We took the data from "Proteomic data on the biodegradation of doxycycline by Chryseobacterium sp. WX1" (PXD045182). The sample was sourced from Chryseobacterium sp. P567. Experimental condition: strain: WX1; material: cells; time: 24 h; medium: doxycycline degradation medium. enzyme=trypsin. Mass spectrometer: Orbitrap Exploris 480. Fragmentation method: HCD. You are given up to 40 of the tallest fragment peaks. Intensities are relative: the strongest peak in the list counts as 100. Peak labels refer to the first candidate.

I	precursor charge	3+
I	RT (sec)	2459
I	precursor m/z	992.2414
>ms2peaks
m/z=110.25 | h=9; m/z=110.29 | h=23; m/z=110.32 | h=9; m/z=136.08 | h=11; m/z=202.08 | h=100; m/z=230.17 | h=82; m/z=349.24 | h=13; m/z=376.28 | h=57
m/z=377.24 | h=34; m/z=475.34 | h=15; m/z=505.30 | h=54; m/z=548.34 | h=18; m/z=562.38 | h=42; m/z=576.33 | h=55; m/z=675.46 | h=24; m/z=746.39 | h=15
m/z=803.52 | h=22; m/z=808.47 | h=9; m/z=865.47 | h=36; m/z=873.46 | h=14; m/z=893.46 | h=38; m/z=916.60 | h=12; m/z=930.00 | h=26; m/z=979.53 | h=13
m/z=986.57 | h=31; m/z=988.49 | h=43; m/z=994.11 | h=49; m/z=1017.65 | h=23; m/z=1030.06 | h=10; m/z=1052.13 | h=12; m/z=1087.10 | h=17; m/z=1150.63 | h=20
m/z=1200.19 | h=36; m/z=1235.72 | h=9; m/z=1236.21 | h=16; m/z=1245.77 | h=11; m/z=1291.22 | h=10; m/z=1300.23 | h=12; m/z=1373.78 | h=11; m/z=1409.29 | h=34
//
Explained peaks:
  230.17 cleaved tag
  376.28 y_1+
  576.33 b_3+
  505.30 b_2+
  994.11 y_14++
  988.49 b_7+
  562.38 y_3+
  865.47 b_12++
  1200.19 y_18++
  377.24 b_1+
  986.57 precursor-NH3+++
  930.00 b_13++
  675.46 y_4+
  1017.65 y_7+
  803.52 y_5+
  1150.63 b_17++
  548.34 a_3+
  1236.21 y_19++ M+1
  475.34 y_2+
  873.46 b_6+
  979.53 b_14++
  349.24 a_1+
  1300.23 b_20++
  916.60 y_6+
  1245.77 y_9+
  1030.06 b_15++
  1291.22 b_20-H2O++
  1235.72 y_19++
Candidates:
1) (tmt)-FQAPAEN(deam)GVIK(tmt)DEVTLQISVK(tmt), 0.99
Precursor error: +1.0 ppm
Matched intensity: 73%
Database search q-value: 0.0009
Neutral mass: 2973.702 Da
Stretches of unproven order: P4-E6, G8-D12